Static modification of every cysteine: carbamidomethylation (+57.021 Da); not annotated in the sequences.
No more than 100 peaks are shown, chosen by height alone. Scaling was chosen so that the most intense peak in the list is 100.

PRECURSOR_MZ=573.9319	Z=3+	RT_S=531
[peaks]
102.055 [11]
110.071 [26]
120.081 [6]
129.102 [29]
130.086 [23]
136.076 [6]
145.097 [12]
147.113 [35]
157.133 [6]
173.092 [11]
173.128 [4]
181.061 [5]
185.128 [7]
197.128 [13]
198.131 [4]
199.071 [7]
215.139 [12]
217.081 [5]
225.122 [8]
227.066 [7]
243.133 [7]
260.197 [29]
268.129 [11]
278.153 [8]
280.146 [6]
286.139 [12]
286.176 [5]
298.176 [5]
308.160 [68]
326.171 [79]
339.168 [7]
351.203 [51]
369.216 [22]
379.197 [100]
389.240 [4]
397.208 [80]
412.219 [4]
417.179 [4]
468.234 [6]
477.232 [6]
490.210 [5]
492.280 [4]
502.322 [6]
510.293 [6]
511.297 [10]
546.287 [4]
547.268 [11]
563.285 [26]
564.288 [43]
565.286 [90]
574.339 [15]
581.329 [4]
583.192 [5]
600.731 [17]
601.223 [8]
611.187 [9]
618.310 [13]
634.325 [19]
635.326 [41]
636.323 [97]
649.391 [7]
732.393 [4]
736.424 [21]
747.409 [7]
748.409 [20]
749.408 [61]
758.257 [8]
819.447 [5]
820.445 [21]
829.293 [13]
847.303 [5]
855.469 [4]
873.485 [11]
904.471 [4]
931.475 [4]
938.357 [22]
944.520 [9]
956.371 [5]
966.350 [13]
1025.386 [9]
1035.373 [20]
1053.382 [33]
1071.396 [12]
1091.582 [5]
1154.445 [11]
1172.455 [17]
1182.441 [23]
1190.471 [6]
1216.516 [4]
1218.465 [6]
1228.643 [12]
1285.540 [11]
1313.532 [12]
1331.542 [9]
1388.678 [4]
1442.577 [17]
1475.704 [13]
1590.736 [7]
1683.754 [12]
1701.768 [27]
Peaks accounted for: 102.055 a1, 110.071 imm. H, 120.081 imm. F, 129.102 y1-18, 130.086 y1-17, 147.113 y1, 217.081 a2, 227.066 b2-18, 260.197 y2, 389.240 y3, 477.232 int SFIE, 502.322 y4, 600.731 b10-18(2+), 611.187 b5-18, 649.391 y5, 736.424 y6, 758.257 b6-18, 829.293 b7-18, 847.303 b7, 855.469 y7-18, 873.485 y7, 944.520 y8, 966.350 b8-18, 1053.382 b9-18, 1071.396 b9, 1091.582 y9, 1190.471 a10, 1218.465 b10, 1228.643 y10, 1313.532 b11-18, 1331.542 b11, 1388.678 y11, 1442.577 b12-18, 1475.704 y12, 1590.736 y13
Candidate: EDSCHFAHSFIELK
Assignment confidence: almost certain
Competing matches: none in contention
Chemical formula: C76H110N20O24S
Calculated monoisotopic mass: 1718.7723 Da
Precursor mass error: +0.9 ppm
Explained intensity: 26%
Bonds covered: 13 of 13
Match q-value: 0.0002
Order not fixed by the main ion series: none

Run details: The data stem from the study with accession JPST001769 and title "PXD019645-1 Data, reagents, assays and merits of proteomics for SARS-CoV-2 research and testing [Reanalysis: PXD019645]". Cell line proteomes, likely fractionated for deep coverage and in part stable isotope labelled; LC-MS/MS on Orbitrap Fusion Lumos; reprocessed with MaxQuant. The protease used was trypsin. Spectrometer: Orbitrap Fusion Lumos.